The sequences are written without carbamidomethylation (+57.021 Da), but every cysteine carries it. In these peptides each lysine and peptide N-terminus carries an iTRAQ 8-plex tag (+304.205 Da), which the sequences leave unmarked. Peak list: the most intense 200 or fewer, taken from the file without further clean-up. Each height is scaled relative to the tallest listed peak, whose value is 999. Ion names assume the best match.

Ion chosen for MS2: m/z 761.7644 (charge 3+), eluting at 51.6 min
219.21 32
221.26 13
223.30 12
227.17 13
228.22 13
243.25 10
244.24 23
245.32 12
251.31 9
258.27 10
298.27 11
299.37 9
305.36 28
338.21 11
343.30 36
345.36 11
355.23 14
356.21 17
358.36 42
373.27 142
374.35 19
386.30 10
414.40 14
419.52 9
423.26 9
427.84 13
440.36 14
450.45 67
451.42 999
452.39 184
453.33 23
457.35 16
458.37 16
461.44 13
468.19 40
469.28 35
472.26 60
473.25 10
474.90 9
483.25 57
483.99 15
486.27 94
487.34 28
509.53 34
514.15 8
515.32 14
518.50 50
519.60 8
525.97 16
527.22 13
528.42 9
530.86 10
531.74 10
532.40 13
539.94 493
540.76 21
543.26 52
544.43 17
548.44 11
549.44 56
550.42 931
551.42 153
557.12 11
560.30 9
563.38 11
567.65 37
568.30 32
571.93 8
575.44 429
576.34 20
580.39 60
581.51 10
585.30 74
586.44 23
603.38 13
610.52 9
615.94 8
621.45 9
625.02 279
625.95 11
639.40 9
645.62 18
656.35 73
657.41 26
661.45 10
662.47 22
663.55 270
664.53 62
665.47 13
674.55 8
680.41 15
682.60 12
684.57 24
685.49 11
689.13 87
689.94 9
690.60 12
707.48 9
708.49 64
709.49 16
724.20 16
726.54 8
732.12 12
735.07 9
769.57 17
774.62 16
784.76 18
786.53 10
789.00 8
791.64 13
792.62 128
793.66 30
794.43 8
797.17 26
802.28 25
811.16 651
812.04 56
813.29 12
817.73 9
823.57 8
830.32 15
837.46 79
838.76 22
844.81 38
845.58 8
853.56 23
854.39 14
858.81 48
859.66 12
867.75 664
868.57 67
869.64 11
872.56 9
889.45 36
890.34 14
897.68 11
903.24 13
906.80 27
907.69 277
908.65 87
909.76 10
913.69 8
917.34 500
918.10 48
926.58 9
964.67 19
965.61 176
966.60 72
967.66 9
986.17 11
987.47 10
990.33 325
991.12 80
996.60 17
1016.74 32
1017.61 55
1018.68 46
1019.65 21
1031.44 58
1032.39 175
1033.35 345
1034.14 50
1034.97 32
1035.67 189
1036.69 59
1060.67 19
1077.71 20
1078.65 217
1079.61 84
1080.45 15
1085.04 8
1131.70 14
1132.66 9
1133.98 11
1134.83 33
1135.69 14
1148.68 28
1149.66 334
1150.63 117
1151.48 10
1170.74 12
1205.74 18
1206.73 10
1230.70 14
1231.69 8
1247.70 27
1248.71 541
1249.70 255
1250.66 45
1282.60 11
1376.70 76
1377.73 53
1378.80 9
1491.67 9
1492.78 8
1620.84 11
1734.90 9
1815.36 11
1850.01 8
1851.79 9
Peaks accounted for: 451.42 -> y1; 518.50 -> y6++; 539.94 -> b6++; 550.42 -> y2; 551.42 -> y2 isotope; 575.44 -> b7++; 580.39 -> b2; 581.51 -> b2 isotope; 625.02 -> b8++; 663.55 -> y3; 664.53 -> y3 isotope; 689.13 -> b9++; 708.49 -> b3; 709.49 -> b3 isotope; 792.62 -> y4; 793.66 -> y4 isotope; 811.16 -> b11++; 837.46 -> b4; 867.75 -> b12++; 907.69 -> y5; 908.65 -> y5 isotope; 917.34 -> b13++; 965.61 -> b5; 966.60 -> b5 isotope; 1017.61 -> y6-H2O; 1035.67 -> y6; 1036.69 -> y6 isotope; 1078.65 -> b6; 1079.61 -> b6 isotope; 1134.83 -> y7; 1135.69 -> y7 isotope; 1149.66 -> b7; 1150.63 -> b7 isotope; 1248.71 -> b8; 1249.70 -> b8 isotope; 1376.70 -> b9; 1377.73 -> b9 isotope
Possible sequences:
#1 FQQEQLAVQDELVK: confident, 99%
Modifications: only the fixed ones
Molecular formula: C88[13C]14H167N25[15N]2O31
Theoretical neutral mass: 2282.2732 Da
Precursor error: -0.8 ppm
Matched intensity: 66%
Source protein: MICOS complex subunit Mic25 (Chchd6, D4A7N1)
Stretches of unproven order: F1-Q2

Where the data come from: Species: Rattus rattus. The digest was prepared with trypsin. Instrument: LTQ Orbitrap Velos; fragmentation: CID. Fragments were measured at unit resolution, so match them within 0.5 m/z.